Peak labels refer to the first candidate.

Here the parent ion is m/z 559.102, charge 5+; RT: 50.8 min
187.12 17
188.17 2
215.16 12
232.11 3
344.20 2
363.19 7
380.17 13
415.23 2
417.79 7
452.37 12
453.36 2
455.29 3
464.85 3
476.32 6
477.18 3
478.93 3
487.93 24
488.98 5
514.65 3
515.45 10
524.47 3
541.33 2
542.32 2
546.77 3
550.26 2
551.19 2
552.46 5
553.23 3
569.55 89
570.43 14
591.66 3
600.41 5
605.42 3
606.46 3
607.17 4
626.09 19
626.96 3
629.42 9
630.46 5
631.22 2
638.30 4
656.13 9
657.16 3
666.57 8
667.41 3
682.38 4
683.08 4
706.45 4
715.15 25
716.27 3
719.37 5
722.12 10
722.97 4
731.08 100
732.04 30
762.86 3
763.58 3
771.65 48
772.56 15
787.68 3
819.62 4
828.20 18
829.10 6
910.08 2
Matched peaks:
215.16	a3
452.37	y7^2+
455.29	b5
487.93	y8^2+
569.55	y9^2+
626.09	y10^2+
715.15	b15^2+
771.65	b16^2+
828.20	b17^2+
Assignment: GNALVHVSGHAAQGELLYAYNVVRPR (confidence 90%)
PTMs: none | Formula: C124H195N39O35 | Calculated monoisotopic mass: 2790.4678 Da | Intensity explained: 39% | Cleavages seen: 6 of 25 | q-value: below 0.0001 | Protein: Ribonuclease J (rnj, U1EUU8) | Residues: 387-412 | Neutral mass: 2790.474 Da

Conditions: Sample organism: Cutibacterium granulosum DSM 20700. Digest: trypsin. Mass spectrometer Orbitrap Fusion Lumos, fragmentation CID. Fragment m/z values are accurate only to about 0.5.